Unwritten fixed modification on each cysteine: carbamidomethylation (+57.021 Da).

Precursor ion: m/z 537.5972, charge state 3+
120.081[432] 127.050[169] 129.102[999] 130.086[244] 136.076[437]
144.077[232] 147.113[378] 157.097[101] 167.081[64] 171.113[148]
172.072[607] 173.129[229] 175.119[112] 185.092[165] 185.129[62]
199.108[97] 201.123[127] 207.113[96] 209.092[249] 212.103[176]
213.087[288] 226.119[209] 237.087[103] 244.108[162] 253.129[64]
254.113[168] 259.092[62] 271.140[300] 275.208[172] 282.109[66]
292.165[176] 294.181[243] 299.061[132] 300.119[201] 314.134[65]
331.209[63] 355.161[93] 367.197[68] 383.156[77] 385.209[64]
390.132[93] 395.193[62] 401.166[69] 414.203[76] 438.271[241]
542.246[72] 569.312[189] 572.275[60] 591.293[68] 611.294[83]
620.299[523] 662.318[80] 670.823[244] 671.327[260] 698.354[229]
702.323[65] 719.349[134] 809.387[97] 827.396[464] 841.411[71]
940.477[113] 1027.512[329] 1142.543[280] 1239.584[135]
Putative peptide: NGVTPDSIEEMYKK (highly likely)
PTMs: none; Formula: C69H111N17O25S; Share of listed intensity explained: 75%; Bonds covered: 12 of 13; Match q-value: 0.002; Protein match: Large ribosomal subunit protein uL18 (LOC127350220, A0A8C4EIU4); Protein's organism: Dicentrarchus labrax; Observed mass: 1609.770 Da; Residues whose order the peaks leave open: N1-G2
What each peak is:
  129.102 y1-18
  130.086 y1-17
  136.076 imm. Y
  144.077 a2
  147.113 y1
  157.097 internal GV
  171.113 internal TP-28
  172.072 b2
  173.129 internal VT-28
  185.092 internal PD-28
  199.108 internal TP
  201.123 internal VT
  213.087 internal PD
  253.129 b3-18
  254.113 b3-17
  259.092 internal EE
  271.140 b3
  275.208 y2
  282.109 internal PDS-18
  292.165 internal YK
  300.119 internal PDS
  314.134 internal TPD
  355.161 b4-17
  390.132 internal EEM
  401.166 internal TPDS
  414.203 y6(2+)
  438.271 y3
  542.246 internal PDSIE
  569.312 y4
  611.294 y10-18(2+)
  620.299 y10(2+)
  670.823 y11(2+)
  671.327 y11(2+)+i
  698.354 y5
  809.387 y6-18
  827.396 y6
  940.477 y7
  1027.512 y8
  1142.543 y9
  1239.584 y10

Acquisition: The origin of the sample is Dicentrarchus labrax. Conditions of this sample: material: liver; time: 85 days of feeding. For digestion, trypsin was used. Acquisition instrument: Q Exactive.